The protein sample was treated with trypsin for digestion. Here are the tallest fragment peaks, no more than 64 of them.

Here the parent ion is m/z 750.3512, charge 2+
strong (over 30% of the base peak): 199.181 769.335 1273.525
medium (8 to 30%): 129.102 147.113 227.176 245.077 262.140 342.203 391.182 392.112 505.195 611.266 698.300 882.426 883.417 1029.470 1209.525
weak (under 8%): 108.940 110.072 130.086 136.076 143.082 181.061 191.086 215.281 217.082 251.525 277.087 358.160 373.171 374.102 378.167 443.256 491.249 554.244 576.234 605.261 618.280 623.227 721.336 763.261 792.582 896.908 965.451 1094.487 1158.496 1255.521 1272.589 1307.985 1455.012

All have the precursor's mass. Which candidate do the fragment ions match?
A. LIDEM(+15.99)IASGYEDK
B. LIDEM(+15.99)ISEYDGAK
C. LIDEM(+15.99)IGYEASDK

A, peptide LIDEM(+15.99)IASGYEDK.

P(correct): 99%
Matched peaks:
  129.102 y1-H2O+
  130.086 y1-NH3+
  136.076 Imm-Y
  147.113 y1+
  199.181 a2+
  217.082 int. DE-CO
  227.176 b2+
  245.077 int. DE
  262.140 y2+
  277.087 int. EM(+15.99)
  342.203 b3+
  358.160 int. IDE
  373.171 y3-H2O+
  374.102 int. DEM(+15.99)-H2O
  391.182 y3+
  392.112 int. DEM(+15.99)
  505.195 int. IDEM(+15.99)
  554.244 y4+
  611.266 y5+
  618.280 b5+
  698.300 y6+
  769.335 y7+
  882.426 y8+
  965.451 y9-CH4SO+
  1158.496 y10+
  1209.525 y11-CH4SO+
  1255.521 y11-H2O+
  1273.525 y11+